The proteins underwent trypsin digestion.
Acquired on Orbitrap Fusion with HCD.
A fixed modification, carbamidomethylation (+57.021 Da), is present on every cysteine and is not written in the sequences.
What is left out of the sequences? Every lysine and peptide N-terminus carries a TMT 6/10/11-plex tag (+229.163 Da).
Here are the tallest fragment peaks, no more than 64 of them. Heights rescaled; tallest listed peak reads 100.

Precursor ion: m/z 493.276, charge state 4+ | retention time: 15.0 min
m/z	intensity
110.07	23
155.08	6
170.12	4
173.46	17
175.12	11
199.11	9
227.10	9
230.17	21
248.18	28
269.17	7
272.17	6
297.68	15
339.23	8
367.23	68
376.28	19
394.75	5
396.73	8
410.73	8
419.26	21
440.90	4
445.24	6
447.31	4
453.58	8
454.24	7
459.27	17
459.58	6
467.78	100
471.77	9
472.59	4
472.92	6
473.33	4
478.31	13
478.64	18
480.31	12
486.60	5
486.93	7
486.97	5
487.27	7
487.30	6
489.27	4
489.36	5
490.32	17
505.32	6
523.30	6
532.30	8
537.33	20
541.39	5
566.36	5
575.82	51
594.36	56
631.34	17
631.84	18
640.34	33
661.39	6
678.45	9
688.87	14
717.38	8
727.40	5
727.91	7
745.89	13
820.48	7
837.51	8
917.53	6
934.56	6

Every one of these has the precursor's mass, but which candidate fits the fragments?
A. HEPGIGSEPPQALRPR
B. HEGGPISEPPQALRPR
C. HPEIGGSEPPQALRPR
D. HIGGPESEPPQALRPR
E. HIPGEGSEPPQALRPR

HIGGPESEPPQALRPR, choice D.

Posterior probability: 99%
Explained peaks:
110.07  imm(H)
155.08  internal GP
175.12  y1
199.11  internal PE-CO
227.10  internal PE
230.17  intact tag
269.17  b3 2+
272.17  y2
297.68  b4 2+
339.23  a1
367.23  b1
410.73  b6 2+
419.26  y7 2+
445.24  b7-H2O 2+
454.24  b7 2+
459.27  y8-NH3 2+
459.58  y12 3+
467.78  y8 2+
480.31  b2
523.30  y9-H2O 2+
532.30  y9 2+
537.33  b3
566.36  a4
575.82  y10 2+
594.36  b4
631.34  y11-H2O 2+
631.84  y11-H2O 2+ isotope
640.34  y11 2+
688.87  y12 2+
717.38  y13 2+
745.89  y14 2+
820.48  y7-NH3
837.51  y7
917.53  y8-NH3
934.56  y8